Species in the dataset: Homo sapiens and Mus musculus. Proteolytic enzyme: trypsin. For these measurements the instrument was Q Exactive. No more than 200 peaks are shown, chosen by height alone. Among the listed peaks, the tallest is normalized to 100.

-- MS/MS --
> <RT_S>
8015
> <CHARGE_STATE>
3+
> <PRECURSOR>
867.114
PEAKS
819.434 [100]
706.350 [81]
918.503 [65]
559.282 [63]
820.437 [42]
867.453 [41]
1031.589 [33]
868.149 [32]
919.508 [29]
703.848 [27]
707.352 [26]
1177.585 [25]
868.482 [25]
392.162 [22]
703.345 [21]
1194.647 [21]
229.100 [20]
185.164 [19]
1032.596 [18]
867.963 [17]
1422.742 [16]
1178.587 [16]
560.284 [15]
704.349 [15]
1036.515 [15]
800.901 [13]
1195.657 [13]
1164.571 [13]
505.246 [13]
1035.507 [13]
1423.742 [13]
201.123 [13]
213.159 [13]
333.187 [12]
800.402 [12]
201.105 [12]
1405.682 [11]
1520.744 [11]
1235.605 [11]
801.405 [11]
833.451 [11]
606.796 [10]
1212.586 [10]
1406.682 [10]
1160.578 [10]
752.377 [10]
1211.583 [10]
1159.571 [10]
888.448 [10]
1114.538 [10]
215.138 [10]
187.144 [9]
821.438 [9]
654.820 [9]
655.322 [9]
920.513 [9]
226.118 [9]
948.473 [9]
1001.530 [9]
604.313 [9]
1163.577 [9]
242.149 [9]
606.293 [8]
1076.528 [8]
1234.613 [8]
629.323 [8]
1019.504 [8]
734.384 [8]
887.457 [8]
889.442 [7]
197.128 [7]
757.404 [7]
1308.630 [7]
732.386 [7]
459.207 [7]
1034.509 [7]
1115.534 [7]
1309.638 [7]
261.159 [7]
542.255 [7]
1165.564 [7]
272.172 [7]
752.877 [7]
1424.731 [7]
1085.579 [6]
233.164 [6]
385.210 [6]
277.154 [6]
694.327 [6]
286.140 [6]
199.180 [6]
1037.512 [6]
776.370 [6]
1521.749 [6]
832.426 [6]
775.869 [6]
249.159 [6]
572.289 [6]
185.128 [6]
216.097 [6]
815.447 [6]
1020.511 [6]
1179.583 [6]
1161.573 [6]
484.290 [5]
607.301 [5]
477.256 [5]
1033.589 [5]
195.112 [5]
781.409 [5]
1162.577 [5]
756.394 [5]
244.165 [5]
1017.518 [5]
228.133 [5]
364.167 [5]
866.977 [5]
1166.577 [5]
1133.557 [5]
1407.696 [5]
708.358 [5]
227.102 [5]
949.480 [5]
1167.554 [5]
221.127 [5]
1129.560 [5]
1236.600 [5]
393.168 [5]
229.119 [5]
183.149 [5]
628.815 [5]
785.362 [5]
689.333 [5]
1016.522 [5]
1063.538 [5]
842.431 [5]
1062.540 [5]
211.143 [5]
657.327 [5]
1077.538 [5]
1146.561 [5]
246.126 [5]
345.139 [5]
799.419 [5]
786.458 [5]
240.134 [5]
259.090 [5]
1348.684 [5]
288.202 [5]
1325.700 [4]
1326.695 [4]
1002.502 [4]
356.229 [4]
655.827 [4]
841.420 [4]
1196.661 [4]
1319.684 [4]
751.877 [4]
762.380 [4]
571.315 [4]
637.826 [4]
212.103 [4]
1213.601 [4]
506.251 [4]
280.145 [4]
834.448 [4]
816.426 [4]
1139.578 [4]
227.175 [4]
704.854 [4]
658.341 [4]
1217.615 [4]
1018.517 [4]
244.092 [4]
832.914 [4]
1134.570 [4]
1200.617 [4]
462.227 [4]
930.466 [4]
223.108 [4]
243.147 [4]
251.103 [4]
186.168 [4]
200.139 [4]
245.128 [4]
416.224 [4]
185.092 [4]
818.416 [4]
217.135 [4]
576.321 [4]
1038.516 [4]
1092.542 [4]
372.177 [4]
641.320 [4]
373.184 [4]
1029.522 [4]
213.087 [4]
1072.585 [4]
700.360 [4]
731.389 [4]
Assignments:
* 333.19 = y3 +GTR
* 462.23 = y4 +E
* 559.28 = y5 +P
* 280.15 = y5++
* 706.35 = y6 +F
* 819.43 = y7 +I
* 918.50 = y8 +V
* 1031.59 = y9 +L
* 1194.65 = y10 +Y
* 1325.70 = y11 +M
* 1422.74 = y12 +P
* 243.15 = b2 +NK
* 356.23 = b3 +L
* 484.29 = b4 +Q
* 571.32 = b5 +S
* 734.38 = b6 +Y
* 833.45 = b7 +V
* 948.47 = b8 +D
* 1019.50 = b9 +A
* 1076.53 = b10 +G
* 1177.59 = b11 +T
* 637.83 = b12++ +P
* 1405.68 = b13 +M
* 703.35 = b13++
* 841.42 = b15++ +YL
* 223.11 = y4-NH3++
* 542.26 = y5-NH3
* 689.33 = y6-NH3
* 1234.61 = y22-NH3++
* 226.12 = b2-NH3
* 277.15 = b5-H2O++
* 815.45 = b7-H2O
* 816.43 = b7-NH3
* 930.47 = b8-H2O
* 1002.50 = b9-NH3
* 1159.57 = b11-H2O
* 628.82 = b12-H2O++
* 694.33 = b13-H2O++
* 775.87 = b14-H2O++
* 185.16 = internal LV-CO
* 201.11 = internal PM-CO
* 213.16 = internal LV
* 216.10 = internal QS
* 217.14 = internal FP-CO
* 227.10 = internal PE
* 229.10 = internal PM
* 233.16 = internal IF-CO
* 242.15 = internal LQ
* 244.09 = internal DAG
* 245.13 = internal FP
* 251.10 = internal SY
* 261.16 = internal IF
* 286.14 = internal VDA
* 345.14 = internal DAGT
* 392.16 = internal PMY
* 505.25 = internal PMYL
* 604.31 = internal PMYLV
* 186.17 = internal LV-CO M+1
* 393.17 = internal PMY M+1
* 506.25 = internal PMYL M+1
* 560.28 = y5 M+1
* 703.85 = b13++ M+1
* 704.35 = b13++ M+2
* 704.85 = b13++ M+3
* 707.35 = y6 M+1
* 708.36 = y6 M+2
* 776.37 = b14-H2O++ M+1
* 820.44 = y7 M+1
* 821.44 = y7 M+2
* 834.45 = b7 M+1
* 919.51 = y8 M+1
* 920.51 = y8 M+2
* 949.48 = b8 M+1
* 1020.51 = b9 M+1
* 1032.60 = y9 M+1
* 1077.54 = b10 M+1
* 1160.58 = b11-H2O M+1
* 1161.57 = b11-H2O M+2
* 1162.58 = b11-H2O M+3
* 1178.59 = b11 M+1
* 1179.58 = b11 M+2
* 1195.66 = y10 M+1
* 1196.66 = y10 M+2
* 1326.70 = y11 M+1
* 1406.68 = b13 M+1
* 1407.70 = b13 M+2
* 1423.74 = y12 M+1
What it could be: {"NKLQSYVDAGTPMYLVIFPEGTR": "99%"}
Modified residues: none
Elemental formula: C118H183N29O35S
Share of listed intensity explained: 58%
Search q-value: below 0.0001